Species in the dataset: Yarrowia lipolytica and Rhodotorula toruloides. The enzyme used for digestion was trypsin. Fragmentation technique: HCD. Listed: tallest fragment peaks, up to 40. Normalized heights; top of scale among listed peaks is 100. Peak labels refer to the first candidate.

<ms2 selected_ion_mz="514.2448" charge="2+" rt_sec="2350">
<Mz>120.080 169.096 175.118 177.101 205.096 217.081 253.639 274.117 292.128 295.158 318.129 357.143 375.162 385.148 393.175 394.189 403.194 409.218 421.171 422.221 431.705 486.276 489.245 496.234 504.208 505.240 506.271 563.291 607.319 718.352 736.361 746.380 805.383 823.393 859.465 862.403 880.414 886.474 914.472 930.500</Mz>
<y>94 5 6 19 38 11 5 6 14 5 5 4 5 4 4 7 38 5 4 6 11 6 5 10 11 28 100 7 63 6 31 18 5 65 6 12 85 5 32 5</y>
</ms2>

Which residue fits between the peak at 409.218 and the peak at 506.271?
A gap of 97.053 fits proline (P), residue mass 97.053.

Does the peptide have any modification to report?
No.

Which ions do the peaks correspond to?
175.118 = y1+; 409.218 = y3+; 506.271 = y4+; 253.639 = y4++; 607.319 = y5+; 736.361 = y6+; 823.393 = y7+; 880.414 = y8+; 205.096 = b2+; 292.128 = b3+; 421.171 = b4+; 489.245 = y4-NH3+; 295.158 = y5-H2O++; 718.352 = y6-H2O+; 805.383 = y7-H2O+; 403.194 = y7-H2O++; 862.403 = y8-H2O+; 431.705 = y8-H2O++; 274.117 = b3-H2O+; 504.208 = b5-H2O+; 177.101 = a2+; 393.175 = a4+; 505.240 = precursor-H2O++; 217.081 = SE internal; 318.129 = SET internal; 120.080 = immonium F

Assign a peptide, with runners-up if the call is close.
FGSETPSFR (high)

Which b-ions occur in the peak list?
b2, b3 and b4.